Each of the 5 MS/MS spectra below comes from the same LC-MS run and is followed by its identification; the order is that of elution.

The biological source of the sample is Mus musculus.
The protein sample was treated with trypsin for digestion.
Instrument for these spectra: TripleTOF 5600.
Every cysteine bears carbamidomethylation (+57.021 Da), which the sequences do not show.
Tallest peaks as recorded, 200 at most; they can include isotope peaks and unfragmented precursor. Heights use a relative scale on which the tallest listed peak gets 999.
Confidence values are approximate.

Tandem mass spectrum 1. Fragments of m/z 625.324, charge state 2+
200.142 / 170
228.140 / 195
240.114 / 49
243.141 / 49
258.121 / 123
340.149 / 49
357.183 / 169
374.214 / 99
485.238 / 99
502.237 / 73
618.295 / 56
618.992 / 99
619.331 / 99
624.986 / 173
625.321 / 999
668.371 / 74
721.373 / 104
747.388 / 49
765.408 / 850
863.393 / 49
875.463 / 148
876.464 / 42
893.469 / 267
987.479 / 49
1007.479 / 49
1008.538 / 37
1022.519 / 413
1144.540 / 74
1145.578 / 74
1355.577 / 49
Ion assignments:
y6 668.371
y7 765.408
y8 893.469
y9 1022.519
b3 357.183
b4 485.238
y7-H2O++ 374.214
y8-H2O 875.463
b3-NH3 340.149
a2 200.142
y8-H2O isotope 876.464
ID: NLEQPSSFTVK, 90%
Modifications: none
Explained intensity: 49%
Backbone bonds with an ion: 4 of 10

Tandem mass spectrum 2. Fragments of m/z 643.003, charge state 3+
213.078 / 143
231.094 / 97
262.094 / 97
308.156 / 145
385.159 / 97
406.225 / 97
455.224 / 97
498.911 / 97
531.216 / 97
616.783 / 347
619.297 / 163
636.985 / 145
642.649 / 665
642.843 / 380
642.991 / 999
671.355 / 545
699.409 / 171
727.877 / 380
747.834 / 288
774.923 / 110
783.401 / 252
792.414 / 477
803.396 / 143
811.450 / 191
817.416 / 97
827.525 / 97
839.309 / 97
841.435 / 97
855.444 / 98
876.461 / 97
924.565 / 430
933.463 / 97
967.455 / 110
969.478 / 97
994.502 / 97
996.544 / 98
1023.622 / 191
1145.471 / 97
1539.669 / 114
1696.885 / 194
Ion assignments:
y7 811.450
y7++ 406.225
y9 996.544
y12++ 671.355
y13++ 727.877
y14++ 792.414
y15 1696.885
b2 231.094
y14-H2O++ 783.401
b15-H2O++ 817.416
p-H2O+++ 636.985
ID: ETIELTEDGKPLEVPEK, 90%
Modifications: none
Explained intensity: 31%
Backbone bonds with an ion: 6 of 16

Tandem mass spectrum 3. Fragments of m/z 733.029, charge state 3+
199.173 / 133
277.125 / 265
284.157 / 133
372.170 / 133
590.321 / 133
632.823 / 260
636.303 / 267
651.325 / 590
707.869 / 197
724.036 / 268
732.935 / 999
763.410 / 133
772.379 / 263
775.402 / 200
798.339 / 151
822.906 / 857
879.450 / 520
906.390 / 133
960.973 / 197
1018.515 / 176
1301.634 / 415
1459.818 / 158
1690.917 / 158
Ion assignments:
y9 1018.515
y11 1301.634
y11++ 651.325
y12++ 707.869
y13++ 772.379
y14++ 822.906
y15++ 879.450
y16++ 960.973
b5-H2O 636.303
ID: EFYLTEIPWKDEDDAVVK, 90%
Modifications: none
Explained intensity: 52%
Backbone bonds with an ion: 7 of 17

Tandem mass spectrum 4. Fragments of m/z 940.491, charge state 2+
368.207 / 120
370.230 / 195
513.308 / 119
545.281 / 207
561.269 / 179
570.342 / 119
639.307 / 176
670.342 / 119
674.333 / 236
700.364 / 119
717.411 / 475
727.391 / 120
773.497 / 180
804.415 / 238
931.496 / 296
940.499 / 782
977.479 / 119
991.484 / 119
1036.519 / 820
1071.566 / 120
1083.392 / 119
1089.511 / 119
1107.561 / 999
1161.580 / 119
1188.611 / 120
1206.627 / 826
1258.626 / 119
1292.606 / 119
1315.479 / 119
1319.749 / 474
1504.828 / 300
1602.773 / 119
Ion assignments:
y5 513.308
y6 570.342
y7 717.411
y10 1036.519
y11 1107.561
y12 1206.627
b5 561.269
y7-NH3 700.364
y11-H2O++ 545.281
y12-H2O 1188.611
p-H2O++ 931.496
ID: EFVGQLVATMSFGPGALR, 90%
Modifications: none
Explained intensity: 51%
Backbone bonds with an ion: 7 of 17

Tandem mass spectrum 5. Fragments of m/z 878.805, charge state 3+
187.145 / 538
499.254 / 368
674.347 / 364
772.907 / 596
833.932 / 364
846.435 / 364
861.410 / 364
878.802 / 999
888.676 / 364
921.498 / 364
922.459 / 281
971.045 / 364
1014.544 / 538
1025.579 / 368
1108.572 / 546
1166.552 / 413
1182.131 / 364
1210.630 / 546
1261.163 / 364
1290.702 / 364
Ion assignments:
y12++ 772.907
y15++ 921.498
y16++ 971.045
y17++ 1014.544
y19++ 1108.572
y20++ 1182.131
y21++ 1210.630
y22++ 1261.163
b9-H2O 846.435
a2 187.145
p+++ 878.802
ID: ITGFSTSVALLCFVLYKFKQPQS, 90%
Modifications: only the fixed ones
Explained intensity: 63%
Backbone bonds with an ion: 8 of 22